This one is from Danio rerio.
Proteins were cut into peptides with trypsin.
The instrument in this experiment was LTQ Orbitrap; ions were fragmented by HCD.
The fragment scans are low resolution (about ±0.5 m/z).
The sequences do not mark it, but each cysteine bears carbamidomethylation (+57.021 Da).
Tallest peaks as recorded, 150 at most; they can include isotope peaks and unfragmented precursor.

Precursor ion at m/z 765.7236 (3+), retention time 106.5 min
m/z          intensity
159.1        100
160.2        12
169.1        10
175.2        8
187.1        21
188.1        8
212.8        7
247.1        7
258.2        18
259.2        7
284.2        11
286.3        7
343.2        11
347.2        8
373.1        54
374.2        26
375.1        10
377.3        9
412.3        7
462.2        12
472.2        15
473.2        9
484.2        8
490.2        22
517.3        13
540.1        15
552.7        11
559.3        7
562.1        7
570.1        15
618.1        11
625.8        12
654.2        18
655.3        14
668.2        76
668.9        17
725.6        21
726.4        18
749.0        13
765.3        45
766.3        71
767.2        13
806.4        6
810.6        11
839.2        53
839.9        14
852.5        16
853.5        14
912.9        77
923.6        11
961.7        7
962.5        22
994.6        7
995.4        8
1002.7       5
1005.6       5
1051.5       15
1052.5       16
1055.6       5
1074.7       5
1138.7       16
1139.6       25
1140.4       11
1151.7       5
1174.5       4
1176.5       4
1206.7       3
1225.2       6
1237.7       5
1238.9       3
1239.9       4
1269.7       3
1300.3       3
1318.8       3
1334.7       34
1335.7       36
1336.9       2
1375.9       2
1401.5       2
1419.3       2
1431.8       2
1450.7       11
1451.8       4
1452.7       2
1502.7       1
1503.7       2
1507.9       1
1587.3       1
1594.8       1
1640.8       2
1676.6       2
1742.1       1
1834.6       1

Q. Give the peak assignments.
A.
  175.2 y1
  517.3 y4
  654.2 y5
  377.3 y6++
  852.5 y7
  923.6 y8
  462.2 y8++
  994.6 y9
  1051.5 y10
  1138.7 y11
  1237.7 y12
  1334.7 y13
  668.2 y13++
  725.6 y14++
  484.2 y14+++
  810.6 y16++
  839.2 y17++
  912.9 y18++
  962.5 y19++
  187.1 b2
  373.1 b3
  472.2 b4
  1431.8 y14-H2O
  169.1 b2-H2O
  570.1 y11++ or b11-H2O++
  1052.5 b21-NH3++ or b21-H2O++
  159.1 imm. W
  1335.7 y13 isotope

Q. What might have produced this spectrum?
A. DAWVFGGIDPVSGAAVVHENVR
Chance of being right: 99%

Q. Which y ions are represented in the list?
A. y1, y4, y5, y6, y7, y8, y9, y10, y11, y12, y13, y14, y16, y17, y18 and y19.

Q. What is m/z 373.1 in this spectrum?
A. m/z 373.1 is identified as b3, representing the first 3 residues (DAW), charge 1+.